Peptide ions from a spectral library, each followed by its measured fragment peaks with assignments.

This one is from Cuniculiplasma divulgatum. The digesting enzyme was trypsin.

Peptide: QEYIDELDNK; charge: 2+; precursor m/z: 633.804
129.099:36;
178.050:2;
183.146:7;
199.103:3;
209.089:5;
242.185:9;
244.128:3 (y2-NH3);
312.184:2;
330.178:6;
376.177:5 (y3);
377.167:5;
391.190:2;
400.984:2;
403.156:2 (b3-H2O);
404.146:3 (b3-NH3);
421.168:3 (b3);
427.215:6;
448.215:7;
459.202:2;
489.260:4 (y4);
510.263:3;
521.295:4;
523.260:3;
528.265:3;
540.238:4;
541.257:3;
556.263:8;
567.318:3;
580.777:2;
582.788:6;
587.295:8;
596.783:5;
608.820:10;
610.819:4;
612.316:8;
612.341:3;
614.318:21;
614.396:10;
616.256:3;
624.794:44 (prec-H2O++);
627.957:3;
631.345:2;
639.954:2;
652.812:18;
653.546:6;
657.823:30;
660.098:11;
660.704:6;
661.302:6;
667.247:4;
667.275:6;
667.792:13;
669.267:3;
672.988:2;
675.841:4;
685.330:15;
687.777:4;
691.039:7;
696.820:6;
698.545:6;
699.774:4;
702.765:4;
708.758:2;
710.888:3;
715.696:4;
718.779:3;
733.344:17 (y6);
744.687:3;
745.003:3;
773.074:3;
778.383:3;
779.435:3;
790.395:3;
803.846:2;
812.390:5;
821.725:3;
827.965:4;
845.375:2;
846.424:7 (y7);
847.440:3;
882.398:5;
887.322:3;
890.526:2;
892.426:3;
928.453:3;
930.473:3;
933.417:2;
934.442:2;
955.948:3;
969.466:3;
978.394:2;
988.445:3 (b8-H2O);
992.529:2;
1009.488:14 (y8);
1020.497:3;
1039.680:2;
1087.458:3;
1118.566:2;
1176.617:2;
1266.589:100 (prec)
Assignment confidence: 90%

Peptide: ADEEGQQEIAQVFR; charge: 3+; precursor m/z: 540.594
84.040:3;
141.063:2;
159.072:1;
175.116:9 (y1);
187.068:7 (b2);
200.100:2;
241.079:1;
245.073:2;
258.105:1;
259.090:3 (int EE);
297.117:1 (int EGQ-H2O);
298.101:2 (b3-H2O);
305.157:3 (y2-NH3);
310.677:1 (y5++);
315.129:1 (int EGQ);
316.113:12 (b3);
322.184:26 (y2);
374.116:2;
417.160:2 (a4);
421.253:26 (y3);
426.162:2;
427.147:2 (b4-H2O);
443.185:1 (int EGQQ);
445.156:13 (b4);
471.133:2;
502.176:4 (b5);
519.203:4;
532.287:4 (y4-NH3);
544.304:1;
548.916:3;
549.314:39 (y4);
550.792:1 (y9-H2O++);
551.303:2;
554.222:1;
555.237:3;
558.233:5;
563.716:1;
567.740:1;
572.227:1;
599.957:1;
603.325:2 (y5-NH3);
603.327:1;
612.227:2 (b6-H2O);
613.218:2 (b6-NH3);
620.352:100 (y5);
620.618:1;
630.238:14 (b6);
640.942:2;
641.608:1;
647.264:2;
663.824:2;
674.870:2;
719.391:1;
728.341:3;
733.436:45 (y6);
740.286:1 (b7-H2O);
741.272:2 (b7-NH3);
756.355:1;
758.294:2 (b7);
758.297:10;
761.422:3;
762.407:2;
785.856:2;
785.862:4;
793.369:2;
794.889:2;
802.879:3;
810.769:1;
811.263:2;
812.394:14;
813.012:1;
831.365:1;
837.851:1;
862.481:44 (y7);
870.323:2 (b8-NH3);
887.330:1;
887.342:17 (b8);
919.507:2;
973.517:3 (y8-NH3);
1000.427:14 (b9);
1053.443:1 (b10-H2O);
1071.467:6 (b10);
1101.578:3 (y9-NH3);
1158.597:8 (y10-NH3);
1175.623:56 (y10);
1197.599:3;
1199.522:7 (b11);
1235.652:3;
1267.631:2;
1287.648:1 (y11-NH3);
1298.594:11 (b12);
1445.661:6 (b13);
1456.689:3
Assignment confidence: 99%